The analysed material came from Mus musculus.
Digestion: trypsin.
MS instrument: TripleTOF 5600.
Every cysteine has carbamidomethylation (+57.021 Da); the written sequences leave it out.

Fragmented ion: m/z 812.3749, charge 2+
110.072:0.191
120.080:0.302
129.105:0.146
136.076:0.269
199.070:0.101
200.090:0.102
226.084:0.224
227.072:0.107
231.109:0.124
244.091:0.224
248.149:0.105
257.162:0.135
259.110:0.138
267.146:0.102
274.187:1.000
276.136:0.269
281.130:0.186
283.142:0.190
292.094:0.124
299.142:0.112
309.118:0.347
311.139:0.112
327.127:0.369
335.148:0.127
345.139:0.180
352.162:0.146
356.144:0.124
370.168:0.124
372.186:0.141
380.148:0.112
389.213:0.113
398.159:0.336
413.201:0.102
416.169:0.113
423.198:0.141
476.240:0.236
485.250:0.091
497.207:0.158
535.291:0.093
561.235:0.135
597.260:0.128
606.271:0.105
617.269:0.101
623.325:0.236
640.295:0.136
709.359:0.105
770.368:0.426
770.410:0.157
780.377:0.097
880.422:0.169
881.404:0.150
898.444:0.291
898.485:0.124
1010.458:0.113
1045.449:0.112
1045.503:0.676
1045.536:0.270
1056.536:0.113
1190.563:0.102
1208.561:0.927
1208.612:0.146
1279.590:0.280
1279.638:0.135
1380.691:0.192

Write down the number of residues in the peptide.
The peptide has 13 residues.

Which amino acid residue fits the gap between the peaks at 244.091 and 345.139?
A residue mass of 101.048, that of threonine (T), matches the observed gap of 101.048.

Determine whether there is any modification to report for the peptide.
Modifications to report: none.

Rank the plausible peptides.
ENTAYFQFFSDVR 99%

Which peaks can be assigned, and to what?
[(120.080, "immonium F"), (136.076, "immonium Y"), (226.084, "b(2)-H2O"), (244.091, "b(2)"), (257.162, "y(2)-NH3"), (274.187, "y(2)"), (283.142, "internal-YF-CO"), (311.139, "internal-YF"), (327.127, "b(3)-H2O"), (345.139, "b(3)"), (372.186, "y(3)-NH3"), (389.213, "y(3)"), (398.159, "b(4)-H2O"), (416.169, "b(4)"), (423.198, "internal-FQF"), (476.240, "y(4)"), (561.235, "b(5)-H2O"), (623.325, "y(5)"), (640.295, "y(10)^2+"), (770.368, "y(6)"), (880.422, "y(7)-H2O"), (881.404, "y(7)-NH3"), (898.444, "y(7)"), (1045.503, "y(8)"), (1190.563, "y(9)-H2O"), (1208.561, "y(9)"), (1279.590, "y(10)")]

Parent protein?
Plectin (Plec, Q9QXS1), residues 865 to 877.

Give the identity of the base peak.
The signal at m/z 274.187 is annotated y(2): the last 2 residues (VR), charge 1+.

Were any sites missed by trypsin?
Missed sites: 0.

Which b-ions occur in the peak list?
b2, b3 and b4.